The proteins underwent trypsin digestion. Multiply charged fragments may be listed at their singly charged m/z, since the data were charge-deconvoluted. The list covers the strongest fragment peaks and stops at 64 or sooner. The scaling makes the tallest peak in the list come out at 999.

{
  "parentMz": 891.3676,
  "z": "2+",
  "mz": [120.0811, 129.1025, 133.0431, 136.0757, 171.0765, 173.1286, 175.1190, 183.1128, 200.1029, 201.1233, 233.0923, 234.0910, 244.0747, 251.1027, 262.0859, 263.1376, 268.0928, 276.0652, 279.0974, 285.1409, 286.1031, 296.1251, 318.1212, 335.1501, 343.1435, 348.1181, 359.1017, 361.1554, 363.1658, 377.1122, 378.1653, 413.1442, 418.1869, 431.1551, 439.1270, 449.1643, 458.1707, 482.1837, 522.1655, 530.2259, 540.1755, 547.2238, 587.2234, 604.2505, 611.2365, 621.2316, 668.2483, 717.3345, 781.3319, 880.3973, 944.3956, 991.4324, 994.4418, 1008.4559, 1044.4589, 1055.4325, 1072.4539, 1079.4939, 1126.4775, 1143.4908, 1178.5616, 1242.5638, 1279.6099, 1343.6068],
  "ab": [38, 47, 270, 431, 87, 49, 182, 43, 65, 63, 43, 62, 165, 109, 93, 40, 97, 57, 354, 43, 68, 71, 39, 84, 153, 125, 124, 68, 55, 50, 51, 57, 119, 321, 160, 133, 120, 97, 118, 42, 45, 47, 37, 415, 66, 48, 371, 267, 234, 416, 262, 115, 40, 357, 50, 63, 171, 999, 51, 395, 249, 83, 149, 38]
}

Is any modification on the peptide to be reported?
Yes. Modification list: carbamidomethylation on C3, oxidation on M12 and carbamidomethylation on C13.

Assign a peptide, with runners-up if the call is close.
YDC[Carbamidomethyl]TVAQYIGEM[Oxidation]C[Carbamidomethyl]R (99%)

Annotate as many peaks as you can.
133.0431 -> immonium C(cam) | 136.0757 -> immonium Y | 175.1190 -> y1 | 251.1027 -> a2 | 279.0974 -> b2 | 318.1212 -> y2-NH3 | 335.1501 -> y2 | 343.1435 -> int C[Carbamidomethyl]TV-H2O | 359.1017 -> int DC[Carbamidomethyl]T-H2O | 361.1554 -> int C[Carbamidomethyl]TV | 363.1658 -> int AQY | 377.1122 -> int DC[Carbamidomethyl]T | 418.1869 -> y3-CH4SO | 439.1270 -> b3 | 482.1837 -> y3 | 522.1655 -> b4-H2O | 540.1755 -> b4 | 604.2505 -> y5-CH4SO | 621.2316 -> b5-H2O | 668.2483 -> y5 | 717.3345 -> y6-CH4SO | 781.3319 -> y6 | 880.3973 -> y7-CH4SO | 944.3956 -> y7 | 1008.4559 -> y8-CH4SO | 1055.4325 -> y8-NH3 | 1072.4539 -> y8 | 1079.4939 -> y9-CH4SO | 1143.4908 -> y9 | 1178.5616 -> y10-CH4SO | 1242.5638 -> y10 | 1279.6099 -> y11-CH4SO | 1343.6068 -> y11

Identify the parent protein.
Very long-chain fatty acid transport protein (LOC118273026, A0A9R0EMW1, Spodoptera frugiperda), residues 328 to 341; the same sequence is also encoded elsewhere (other genes: 2).

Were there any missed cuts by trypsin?
No missed cleavages.

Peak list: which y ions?
y1, y2, y3, y5, y6, y7, y8, y9, y10 and y11.